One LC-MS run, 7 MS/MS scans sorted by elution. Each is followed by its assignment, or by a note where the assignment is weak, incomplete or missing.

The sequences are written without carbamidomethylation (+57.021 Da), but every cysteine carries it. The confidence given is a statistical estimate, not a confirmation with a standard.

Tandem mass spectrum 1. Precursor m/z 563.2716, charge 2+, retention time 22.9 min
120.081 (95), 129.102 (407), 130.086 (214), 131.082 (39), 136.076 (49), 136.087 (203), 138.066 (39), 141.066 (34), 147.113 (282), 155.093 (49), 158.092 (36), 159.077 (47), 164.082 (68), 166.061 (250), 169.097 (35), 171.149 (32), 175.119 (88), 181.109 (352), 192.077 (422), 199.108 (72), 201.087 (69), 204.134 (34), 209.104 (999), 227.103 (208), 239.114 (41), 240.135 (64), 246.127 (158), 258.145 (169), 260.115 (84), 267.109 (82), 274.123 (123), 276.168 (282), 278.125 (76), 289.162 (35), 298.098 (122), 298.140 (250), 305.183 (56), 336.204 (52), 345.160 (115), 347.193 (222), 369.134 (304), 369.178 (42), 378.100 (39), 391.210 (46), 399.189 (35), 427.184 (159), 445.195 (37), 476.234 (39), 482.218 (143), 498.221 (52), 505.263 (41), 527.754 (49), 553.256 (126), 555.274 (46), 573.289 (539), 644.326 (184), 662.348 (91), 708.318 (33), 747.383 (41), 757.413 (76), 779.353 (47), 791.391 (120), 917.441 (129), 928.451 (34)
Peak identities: no assignments
First choice: no peptide assigned
Neutral mass: 1124.529 Da

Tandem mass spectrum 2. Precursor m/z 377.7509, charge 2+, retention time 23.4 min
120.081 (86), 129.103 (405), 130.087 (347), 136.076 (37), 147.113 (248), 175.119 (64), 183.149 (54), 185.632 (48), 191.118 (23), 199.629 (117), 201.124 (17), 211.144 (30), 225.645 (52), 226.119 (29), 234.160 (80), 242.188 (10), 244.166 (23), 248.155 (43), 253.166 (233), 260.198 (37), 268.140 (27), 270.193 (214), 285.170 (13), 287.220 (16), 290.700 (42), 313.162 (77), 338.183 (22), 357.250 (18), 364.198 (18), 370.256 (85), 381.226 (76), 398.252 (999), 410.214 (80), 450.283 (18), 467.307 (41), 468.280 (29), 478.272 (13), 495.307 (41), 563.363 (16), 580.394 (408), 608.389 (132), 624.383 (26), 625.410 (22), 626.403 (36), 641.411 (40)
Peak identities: no assignments
First choice: no confident match
Neutral mass: 753.487 Da

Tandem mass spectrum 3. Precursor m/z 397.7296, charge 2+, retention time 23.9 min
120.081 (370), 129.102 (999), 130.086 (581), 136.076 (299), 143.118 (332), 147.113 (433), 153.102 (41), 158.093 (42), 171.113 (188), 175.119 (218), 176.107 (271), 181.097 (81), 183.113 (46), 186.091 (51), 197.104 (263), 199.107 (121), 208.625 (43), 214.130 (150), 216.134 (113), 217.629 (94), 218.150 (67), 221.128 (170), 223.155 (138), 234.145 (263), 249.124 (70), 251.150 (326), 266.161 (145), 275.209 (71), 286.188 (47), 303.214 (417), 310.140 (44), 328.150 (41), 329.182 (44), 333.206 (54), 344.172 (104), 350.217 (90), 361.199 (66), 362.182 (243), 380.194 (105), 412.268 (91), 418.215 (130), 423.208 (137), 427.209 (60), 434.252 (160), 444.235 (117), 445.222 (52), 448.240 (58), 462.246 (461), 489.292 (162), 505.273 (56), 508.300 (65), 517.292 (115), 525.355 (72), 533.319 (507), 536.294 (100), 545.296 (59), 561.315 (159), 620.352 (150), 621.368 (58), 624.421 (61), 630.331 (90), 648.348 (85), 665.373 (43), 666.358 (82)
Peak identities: no assignments
First choice: unidentified
Neutral mass: 793.445 Da

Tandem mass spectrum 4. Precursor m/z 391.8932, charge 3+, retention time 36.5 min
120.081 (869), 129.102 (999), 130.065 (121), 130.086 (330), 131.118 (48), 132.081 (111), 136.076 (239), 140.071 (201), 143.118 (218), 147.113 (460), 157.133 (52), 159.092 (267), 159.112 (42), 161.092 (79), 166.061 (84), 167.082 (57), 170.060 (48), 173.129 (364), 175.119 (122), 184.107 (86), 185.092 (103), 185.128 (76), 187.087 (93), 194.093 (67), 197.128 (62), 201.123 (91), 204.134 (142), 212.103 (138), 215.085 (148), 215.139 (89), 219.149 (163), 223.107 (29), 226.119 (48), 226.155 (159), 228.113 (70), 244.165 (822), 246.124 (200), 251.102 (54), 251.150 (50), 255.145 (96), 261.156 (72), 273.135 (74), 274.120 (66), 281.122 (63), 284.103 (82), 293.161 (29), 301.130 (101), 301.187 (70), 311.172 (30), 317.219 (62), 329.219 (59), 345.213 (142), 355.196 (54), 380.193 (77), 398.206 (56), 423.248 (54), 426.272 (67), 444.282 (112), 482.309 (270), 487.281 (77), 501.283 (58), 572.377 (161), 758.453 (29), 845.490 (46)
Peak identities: y1 = 147.113; y2 = 244.165; y3 = 345.213; y4 = 444.282; y5 = 572.377; y6 = 758.453; y7 = 845.490; y7²⁺ = 423.248; y1-H2O = 129.102; y1-NH3 = 130.086; y2-H2O = 226.155; y4-H2O = 426.272; b2-H2O = 212.103; b3-H2O = 311.172; b4-H2O = 398.206; a3 = 301.187; internal-KVT = 329.219; internal-VSWK = 501.283; Imm-W = 159.092
First choice: QTVSWKVTPK
Confidence in the match: confident, 99%
Not ruled out: none close
Formula: C54H88N14O15 | Cleavages seen: 7 of 9 | Neutral mass: 1172.658 Da

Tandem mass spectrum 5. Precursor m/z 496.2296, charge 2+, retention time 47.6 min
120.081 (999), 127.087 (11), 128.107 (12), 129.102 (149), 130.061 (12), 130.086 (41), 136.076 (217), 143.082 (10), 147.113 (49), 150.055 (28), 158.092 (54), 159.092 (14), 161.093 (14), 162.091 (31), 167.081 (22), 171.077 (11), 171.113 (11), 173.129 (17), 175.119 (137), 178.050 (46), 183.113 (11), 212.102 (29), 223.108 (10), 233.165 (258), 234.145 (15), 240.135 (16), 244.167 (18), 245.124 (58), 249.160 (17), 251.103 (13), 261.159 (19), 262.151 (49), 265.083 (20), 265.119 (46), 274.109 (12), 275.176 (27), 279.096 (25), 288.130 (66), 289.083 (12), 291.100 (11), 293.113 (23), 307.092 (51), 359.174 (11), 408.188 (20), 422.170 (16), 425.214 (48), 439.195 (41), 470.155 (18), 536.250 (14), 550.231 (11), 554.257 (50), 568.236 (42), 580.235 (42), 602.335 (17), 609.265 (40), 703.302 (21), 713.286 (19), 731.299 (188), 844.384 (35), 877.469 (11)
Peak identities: no assignments
First choice: unidentified
Neutral mass: 990.445 Da

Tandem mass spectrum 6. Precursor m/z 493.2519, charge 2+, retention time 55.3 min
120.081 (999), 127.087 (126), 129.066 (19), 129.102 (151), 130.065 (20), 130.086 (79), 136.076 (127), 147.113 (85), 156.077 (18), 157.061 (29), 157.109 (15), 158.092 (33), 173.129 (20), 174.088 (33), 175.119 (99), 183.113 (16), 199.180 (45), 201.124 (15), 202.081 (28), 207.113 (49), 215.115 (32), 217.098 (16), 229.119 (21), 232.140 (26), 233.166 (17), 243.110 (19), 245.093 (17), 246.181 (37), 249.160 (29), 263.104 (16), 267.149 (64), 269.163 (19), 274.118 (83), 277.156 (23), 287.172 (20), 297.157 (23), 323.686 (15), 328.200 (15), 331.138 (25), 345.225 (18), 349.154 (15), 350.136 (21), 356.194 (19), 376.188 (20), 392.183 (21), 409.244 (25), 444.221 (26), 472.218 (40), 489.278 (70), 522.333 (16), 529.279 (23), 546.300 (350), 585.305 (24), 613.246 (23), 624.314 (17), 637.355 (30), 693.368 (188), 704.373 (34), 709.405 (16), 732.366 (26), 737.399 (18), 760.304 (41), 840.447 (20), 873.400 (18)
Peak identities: y1 = 175.119; y2 = 232.140; y3 = 345.225; y5 = 489.278; y6 = 546.300; y7 = 693.368; y1-H2O = 157.109; y1-NH3 = 158.092; y2-NH3 = 215.115; y3-NH3 = 328.200; b3-H2O = 274.118; internal-SI-CO = 173.129; internal-SI-H2O = 183.113; internal-SI = 201.124; internal-GGS = 202.081; internal-FGGS = 349.154; Imm-F = 120.081
First choice: GSFFGGSIGR with an M+1 precursor
Confidence in the match: fairly confident, 90%
Not ruled out: none close
Formula: C44H65N13O13 | Cleavages seen: 6 of 9 | Neutral mass: 984.489 Da (M+1 peak)

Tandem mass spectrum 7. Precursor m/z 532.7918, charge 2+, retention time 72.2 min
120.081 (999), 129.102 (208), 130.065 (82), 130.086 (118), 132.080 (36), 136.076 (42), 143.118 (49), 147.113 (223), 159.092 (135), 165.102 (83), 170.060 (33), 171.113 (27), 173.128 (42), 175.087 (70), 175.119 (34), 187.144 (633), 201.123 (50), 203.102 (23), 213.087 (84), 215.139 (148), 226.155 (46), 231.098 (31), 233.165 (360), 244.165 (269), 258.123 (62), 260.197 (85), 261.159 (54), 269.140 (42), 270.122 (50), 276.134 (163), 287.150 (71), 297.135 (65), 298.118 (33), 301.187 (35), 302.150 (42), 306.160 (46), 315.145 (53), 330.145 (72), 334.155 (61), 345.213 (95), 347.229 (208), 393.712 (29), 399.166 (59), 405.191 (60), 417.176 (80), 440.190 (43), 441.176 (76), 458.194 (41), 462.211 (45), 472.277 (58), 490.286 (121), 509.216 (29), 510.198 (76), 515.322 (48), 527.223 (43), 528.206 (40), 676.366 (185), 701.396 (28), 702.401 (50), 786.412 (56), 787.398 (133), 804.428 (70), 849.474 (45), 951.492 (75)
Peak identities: y1 = 147.113; y2 = 261.159; y8 = 951.492; b6 = 676.366; b7 = 804.428; y1-H2O = 129.102; y1-NH3 = 130.086; b7-H2O = 786.412; b7-NH3 = 787.398; b7-H2O²⁺ = 393.712; a3 = 244.165; Imm-F = 120.081
First choice: LASKEFQNK
Confidence in the match: doubtful, 30%
Not ruled out: none close
Neutral mass: 1063.569 Da

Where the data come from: Digestion protease: trypsin. Mass spectrometer: Q Exactive.